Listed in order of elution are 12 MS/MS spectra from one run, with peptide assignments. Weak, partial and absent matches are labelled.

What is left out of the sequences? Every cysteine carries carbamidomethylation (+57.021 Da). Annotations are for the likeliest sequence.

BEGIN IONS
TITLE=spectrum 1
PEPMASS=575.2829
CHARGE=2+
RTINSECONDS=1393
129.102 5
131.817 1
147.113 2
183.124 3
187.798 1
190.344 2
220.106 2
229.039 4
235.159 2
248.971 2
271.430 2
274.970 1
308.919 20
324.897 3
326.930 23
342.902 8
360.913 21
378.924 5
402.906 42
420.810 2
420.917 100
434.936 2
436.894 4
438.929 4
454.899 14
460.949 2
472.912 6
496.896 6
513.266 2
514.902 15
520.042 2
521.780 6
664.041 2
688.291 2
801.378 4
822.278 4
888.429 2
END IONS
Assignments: -
Rank 1: no confident match
Measured neutral mass: 1148.551 Da

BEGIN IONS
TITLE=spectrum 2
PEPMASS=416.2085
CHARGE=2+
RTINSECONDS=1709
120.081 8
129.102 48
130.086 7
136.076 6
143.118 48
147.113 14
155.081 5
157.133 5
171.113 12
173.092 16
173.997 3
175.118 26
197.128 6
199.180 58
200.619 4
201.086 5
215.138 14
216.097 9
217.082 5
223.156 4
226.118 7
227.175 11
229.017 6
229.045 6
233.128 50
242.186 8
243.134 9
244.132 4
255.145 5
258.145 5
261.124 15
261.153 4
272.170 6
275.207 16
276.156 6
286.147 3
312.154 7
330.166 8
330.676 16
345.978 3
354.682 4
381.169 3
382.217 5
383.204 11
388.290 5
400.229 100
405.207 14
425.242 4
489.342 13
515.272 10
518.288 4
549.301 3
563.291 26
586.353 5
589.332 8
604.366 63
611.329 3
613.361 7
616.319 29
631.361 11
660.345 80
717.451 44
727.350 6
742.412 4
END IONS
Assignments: [(175.118, "y1"), (272.170, "y2"), (515.272, "y4"), (616.319, "y5"), (216.097, "b2"), (255.145, "y2-NH3"), (727.350, "y6-NH3")]
Rank 1: SQTGWPR
Estimated probability: 25%
Other possibilities: KGMDQPR - 10%
The evidence is split between these peptides.
Measured neutral mass: 830.402 Da

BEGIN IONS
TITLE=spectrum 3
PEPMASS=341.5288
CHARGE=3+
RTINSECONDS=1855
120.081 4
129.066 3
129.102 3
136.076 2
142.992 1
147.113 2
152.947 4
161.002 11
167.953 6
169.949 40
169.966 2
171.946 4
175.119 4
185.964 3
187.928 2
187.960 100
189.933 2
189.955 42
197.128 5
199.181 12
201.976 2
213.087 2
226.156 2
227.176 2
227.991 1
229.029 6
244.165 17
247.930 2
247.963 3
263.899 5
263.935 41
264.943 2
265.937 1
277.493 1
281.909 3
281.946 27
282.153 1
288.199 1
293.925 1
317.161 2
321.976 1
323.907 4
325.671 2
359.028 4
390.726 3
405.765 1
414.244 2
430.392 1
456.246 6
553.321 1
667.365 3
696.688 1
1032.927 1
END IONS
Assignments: [(175.119, "y1"), (288.199, "y2"), (553.321, "y4"), (667.365, "y5"), (390.726, "y6++"), (325.671, "y5-NH3++")]
Rank 1: EILNQHLR
Estimated probability: 70%
Measured neutral mass: 1021.565 Da

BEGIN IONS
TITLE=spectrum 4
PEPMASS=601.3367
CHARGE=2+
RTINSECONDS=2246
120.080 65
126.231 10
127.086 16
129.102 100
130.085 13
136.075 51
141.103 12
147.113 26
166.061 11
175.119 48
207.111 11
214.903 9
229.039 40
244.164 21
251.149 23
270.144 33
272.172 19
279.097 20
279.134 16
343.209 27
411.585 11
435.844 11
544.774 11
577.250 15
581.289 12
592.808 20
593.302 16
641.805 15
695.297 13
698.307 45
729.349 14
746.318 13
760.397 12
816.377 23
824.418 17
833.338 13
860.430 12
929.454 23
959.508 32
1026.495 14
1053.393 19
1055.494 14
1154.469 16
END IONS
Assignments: -
Rank 1: no reliable match
Measured neutral mass: 1200.659 Da

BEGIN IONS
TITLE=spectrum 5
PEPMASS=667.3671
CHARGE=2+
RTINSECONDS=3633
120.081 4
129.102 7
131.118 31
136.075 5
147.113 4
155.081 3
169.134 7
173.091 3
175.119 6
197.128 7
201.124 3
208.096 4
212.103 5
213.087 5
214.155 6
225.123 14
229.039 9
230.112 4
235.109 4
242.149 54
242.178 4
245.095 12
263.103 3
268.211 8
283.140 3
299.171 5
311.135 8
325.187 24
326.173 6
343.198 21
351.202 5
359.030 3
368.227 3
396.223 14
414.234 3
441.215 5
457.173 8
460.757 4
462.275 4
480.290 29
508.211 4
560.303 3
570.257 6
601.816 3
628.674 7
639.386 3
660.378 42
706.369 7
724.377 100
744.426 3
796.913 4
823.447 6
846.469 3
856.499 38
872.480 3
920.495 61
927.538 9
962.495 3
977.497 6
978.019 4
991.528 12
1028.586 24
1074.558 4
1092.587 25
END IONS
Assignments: -
Rank 1: no peptide assigned
Measured neutral mass: 1332.720 Da

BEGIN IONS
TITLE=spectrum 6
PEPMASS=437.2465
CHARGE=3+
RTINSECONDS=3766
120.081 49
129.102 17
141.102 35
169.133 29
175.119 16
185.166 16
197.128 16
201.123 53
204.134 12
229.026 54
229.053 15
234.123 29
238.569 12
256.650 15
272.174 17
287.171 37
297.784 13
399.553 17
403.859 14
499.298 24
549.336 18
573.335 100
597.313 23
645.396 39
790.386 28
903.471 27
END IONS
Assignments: [(175.119, "y1"), (256.650, "y4++"), (790.386, "y6"), (903.471, "y7"), (399.553, "y10+++")]
Rank 1: LPPVLYDIHSR
Estimated probability: 75%
Measured neutral mass: 1308.718 Da

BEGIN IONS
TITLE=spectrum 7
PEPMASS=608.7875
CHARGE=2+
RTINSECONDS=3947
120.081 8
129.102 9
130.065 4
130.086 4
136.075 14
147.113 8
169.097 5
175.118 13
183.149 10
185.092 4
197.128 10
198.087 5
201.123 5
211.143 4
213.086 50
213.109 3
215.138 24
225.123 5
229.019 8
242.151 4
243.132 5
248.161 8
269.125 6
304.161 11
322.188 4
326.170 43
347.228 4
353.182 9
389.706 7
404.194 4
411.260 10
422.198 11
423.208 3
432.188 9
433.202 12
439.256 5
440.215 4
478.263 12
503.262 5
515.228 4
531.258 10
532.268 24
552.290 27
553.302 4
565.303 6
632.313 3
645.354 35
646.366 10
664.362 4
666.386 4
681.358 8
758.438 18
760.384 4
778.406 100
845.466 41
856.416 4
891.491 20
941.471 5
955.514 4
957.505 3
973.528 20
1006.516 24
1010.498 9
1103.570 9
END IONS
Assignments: -
Rank 1: no confident match
Measured neutral mass: 1215.560 Da

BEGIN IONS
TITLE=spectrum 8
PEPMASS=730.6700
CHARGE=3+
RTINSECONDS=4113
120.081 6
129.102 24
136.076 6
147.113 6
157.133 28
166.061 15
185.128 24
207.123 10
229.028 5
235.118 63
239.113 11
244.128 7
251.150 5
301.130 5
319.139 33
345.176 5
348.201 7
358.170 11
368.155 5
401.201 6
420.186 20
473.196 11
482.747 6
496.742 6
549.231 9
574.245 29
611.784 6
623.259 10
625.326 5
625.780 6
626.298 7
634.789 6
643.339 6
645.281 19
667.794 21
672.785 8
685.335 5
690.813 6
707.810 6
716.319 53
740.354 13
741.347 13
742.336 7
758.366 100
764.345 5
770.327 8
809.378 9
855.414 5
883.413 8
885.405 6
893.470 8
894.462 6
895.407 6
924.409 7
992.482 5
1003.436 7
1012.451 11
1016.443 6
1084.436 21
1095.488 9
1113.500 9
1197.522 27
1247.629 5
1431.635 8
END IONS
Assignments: [(147.113, "y1"), (1012.451, "y9"), (707.810, "y13++"), (764.345, "y14++"), (129.102, "y1-H2O"), (645.281, "b6-H2O"), (758.366, "b7-H2O"), (120.081, "imm F"), (136.076, "imm Y")]
Rank 1: DVYDGLITPGM(ox)LCAGFMEGK
Estimated probability: 30%
Measured neutral mass: 2188.988 Da

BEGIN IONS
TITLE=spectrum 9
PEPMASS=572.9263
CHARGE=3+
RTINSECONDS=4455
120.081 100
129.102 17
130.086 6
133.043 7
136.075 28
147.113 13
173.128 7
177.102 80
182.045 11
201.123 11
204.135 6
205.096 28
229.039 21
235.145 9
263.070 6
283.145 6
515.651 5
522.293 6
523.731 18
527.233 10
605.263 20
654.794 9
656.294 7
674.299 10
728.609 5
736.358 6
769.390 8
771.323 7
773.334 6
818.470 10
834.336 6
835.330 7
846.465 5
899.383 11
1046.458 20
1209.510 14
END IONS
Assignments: -
Rank 1: no peptide assigned
Measured neutral mass: 1715.757 Da

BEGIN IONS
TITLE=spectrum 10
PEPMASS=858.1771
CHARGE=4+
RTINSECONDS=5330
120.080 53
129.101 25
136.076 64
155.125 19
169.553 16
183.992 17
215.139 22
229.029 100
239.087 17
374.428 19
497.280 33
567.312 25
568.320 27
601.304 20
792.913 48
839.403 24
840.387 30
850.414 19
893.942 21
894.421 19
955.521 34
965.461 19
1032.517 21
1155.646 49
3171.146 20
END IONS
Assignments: -
Rank 1: unidentified
Measured neutral mass: 3428.679 Da

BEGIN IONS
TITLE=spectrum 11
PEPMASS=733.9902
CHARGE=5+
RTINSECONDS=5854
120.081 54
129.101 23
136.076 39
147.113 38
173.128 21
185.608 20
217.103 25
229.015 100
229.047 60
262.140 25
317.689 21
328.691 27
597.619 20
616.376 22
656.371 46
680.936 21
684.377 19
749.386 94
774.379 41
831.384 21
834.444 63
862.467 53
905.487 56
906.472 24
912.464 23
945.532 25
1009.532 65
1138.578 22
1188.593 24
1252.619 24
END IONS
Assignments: -
Rank 1: no peptide assigned
Measured neutral mass: 3664.915 Da

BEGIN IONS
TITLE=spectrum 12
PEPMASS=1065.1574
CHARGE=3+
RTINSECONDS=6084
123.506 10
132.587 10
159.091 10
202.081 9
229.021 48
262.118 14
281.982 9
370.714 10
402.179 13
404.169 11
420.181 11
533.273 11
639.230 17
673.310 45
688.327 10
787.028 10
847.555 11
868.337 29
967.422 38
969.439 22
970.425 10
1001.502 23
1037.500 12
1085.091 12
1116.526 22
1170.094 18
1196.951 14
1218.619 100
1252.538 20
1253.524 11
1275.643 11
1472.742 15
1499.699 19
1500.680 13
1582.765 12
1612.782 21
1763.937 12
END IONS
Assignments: -
Rank 1: not identified
Measured neutral mass: 3192.450 Da

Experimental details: Sample from Homo sapiens. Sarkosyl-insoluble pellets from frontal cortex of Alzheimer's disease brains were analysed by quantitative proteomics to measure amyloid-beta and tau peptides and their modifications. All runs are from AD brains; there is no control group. 1% sarkosyl extraction of frontal cortex, 100,000g pellet, trypsin or Lys-N digestion, stable isotope labelled standards, label-free LC-MS/MS on Orbitrap. The sample: material: frontal cortex; clinical group: Alzheimer's disease. For digestion, trypsin was used. MS2 spectra: HCD, acquired on Orbitrap Eclipse.